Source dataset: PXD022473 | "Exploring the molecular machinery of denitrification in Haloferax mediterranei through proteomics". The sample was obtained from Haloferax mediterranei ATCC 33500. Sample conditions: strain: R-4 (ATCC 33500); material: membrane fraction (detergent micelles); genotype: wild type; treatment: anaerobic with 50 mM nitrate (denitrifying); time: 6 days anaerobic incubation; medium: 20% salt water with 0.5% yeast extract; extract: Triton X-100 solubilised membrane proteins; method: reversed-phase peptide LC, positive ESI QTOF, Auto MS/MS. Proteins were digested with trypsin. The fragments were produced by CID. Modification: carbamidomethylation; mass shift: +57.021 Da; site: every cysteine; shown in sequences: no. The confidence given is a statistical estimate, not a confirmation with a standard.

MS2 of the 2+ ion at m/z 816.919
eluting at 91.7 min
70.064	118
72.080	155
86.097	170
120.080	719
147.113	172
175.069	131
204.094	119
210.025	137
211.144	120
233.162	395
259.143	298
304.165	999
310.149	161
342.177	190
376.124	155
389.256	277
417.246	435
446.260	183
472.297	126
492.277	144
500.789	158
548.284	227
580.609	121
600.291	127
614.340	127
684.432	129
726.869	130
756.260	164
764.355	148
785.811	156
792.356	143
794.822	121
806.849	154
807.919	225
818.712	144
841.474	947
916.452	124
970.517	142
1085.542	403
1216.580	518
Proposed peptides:
- GVFLMDEPLANLDAK	99%
Modifications: none
Formula: C73H117N17O23S
Monoisotopic mass: 1631.8229 Da
Share of listed intensity explained: 62%
Source protein: ABC-type D-xylose/L-arabinose transporter (malK, I3R823)
Protein positions: 153-167
Cleavage: one end was not made by the enzyme
Matched peaks: y1 (147.113), y4 (446.260), y8 (841.474), y9 (970.517), y10 (1085.542), y11 (1216.580), b3 (304.165), b4 (417.246), b5 (548.284), b7 (792.356), a4 (389.256), p-H2O++ (807.919), internal PL (211.144), imm P (70.064), imm V (72.080), imm L/I (86.097), imm F (120.080)